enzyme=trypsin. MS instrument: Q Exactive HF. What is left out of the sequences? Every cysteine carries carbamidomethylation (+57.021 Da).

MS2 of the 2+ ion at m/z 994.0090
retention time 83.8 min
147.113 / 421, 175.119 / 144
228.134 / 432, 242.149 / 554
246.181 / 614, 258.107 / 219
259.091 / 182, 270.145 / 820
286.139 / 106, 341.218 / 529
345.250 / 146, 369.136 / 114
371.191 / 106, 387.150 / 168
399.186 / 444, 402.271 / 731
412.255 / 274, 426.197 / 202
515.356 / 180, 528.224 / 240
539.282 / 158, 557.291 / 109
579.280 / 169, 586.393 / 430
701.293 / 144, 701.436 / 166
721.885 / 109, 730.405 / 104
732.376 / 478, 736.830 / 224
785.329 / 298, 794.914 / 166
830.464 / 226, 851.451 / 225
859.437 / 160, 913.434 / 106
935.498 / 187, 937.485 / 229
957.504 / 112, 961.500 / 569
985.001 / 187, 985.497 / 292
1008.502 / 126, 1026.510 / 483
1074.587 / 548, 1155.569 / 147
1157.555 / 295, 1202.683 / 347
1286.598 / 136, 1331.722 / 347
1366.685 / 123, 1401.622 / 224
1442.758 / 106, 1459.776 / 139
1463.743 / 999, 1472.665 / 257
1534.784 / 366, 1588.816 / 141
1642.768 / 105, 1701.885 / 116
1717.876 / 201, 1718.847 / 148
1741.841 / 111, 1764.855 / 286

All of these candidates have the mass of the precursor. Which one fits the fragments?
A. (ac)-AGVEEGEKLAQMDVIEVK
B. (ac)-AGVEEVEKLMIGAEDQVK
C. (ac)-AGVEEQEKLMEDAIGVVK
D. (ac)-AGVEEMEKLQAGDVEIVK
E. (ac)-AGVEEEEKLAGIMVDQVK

C
Ion matches (b and y): 15 for A, 13 for B, 32 for C, 16 for D and 14 for E.

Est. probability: 0.99
Peak labels: {"147.113": "y1", "242.149": "a3", "246.181": "y2", "258.107": "int EQ", "259.091": "int EE", "270.145": "b3", "286.139": "int GVE", "341.218": "int AIGV", "345.250": "y3", "371.191": "a4", "387.150": "int EEQ", "399.186": "b4", "402.271": "y4", "515.356": "y5", "528.224": "b5", "579.280": "b10 2+", "586.393": "y6", "721.885": "y13-NH3 2+", "730.405": "y13 2+", "736.830": "b13 2+", "785.329": "b7", "794.914": "y14 2+", "830.464": "y8", "859.437": "y15 2+", "913.434": "b8", "937.485": "y17 2+", "961.500": "y9", "985.001": "precursor-H2O 2+", "985.497": "precursor-NH3 2+", "1008.502": "b9-H2O", "1026.510": "b9", "1074.587": "y10", "1157.555": "b10", "1202.683": "y11", "1286.598": "b11", "1331.722": "y12", "1401.622": "b12", "1442.758": "y13-NH3", "1459.776": "y13", "1472.665": "b13", "1588.816": "y14", "1642.768": "b15", "1717.876": "y15", "1741.841": "b16"}